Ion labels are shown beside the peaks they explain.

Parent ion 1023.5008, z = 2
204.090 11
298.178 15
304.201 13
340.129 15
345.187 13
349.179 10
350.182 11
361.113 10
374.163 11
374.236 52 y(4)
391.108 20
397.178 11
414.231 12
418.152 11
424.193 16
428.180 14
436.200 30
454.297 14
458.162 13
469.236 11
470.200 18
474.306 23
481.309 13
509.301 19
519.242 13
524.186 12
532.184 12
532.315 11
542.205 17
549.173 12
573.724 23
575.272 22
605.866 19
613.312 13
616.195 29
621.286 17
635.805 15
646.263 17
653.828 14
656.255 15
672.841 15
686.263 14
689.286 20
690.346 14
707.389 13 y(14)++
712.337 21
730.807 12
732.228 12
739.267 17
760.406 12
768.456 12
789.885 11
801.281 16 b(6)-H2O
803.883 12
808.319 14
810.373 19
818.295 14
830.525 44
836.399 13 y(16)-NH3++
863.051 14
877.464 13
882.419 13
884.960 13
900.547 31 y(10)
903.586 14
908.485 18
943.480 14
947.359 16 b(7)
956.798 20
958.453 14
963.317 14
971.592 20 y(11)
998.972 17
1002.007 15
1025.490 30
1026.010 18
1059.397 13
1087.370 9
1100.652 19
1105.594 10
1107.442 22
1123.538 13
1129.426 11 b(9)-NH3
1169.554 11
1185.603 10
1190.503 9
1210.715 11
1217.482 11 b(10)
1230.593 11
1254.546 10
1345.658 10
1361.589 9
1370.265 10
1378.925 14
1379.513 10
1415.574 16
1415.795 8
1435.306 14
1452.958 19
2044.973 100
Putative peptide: ELDC(cam)DWQQAAGSVLVAVGK
Estimated confidence: 0.90
Could also be: none
Mods: carbamidomethylation on C4
Monoisotopic mass: 2044.9888 Da
Explained intensity: 11%
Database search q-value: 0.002
Source protein: Maestro heat-like repeat-containing protein family member 1 (Mroh1, E0CZ22)
Protein's organism: Mus musculus
Precursor neutral mass: 2044.987 Da

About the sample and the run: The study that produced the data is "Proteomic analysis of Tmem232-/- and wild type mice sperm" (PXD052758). The sample is from Mus musculus. Conditions of this sample: material: sperm from caudal epididymis; time: 8 weeks old; multiplexed genotypes: Tmem232 knockout and wild type. Digestion: trypsin. MS instrument: timsTOF Pro. The peak lists were processed by MaxQuant, which moves fragments of known charge to their 1+ m/z.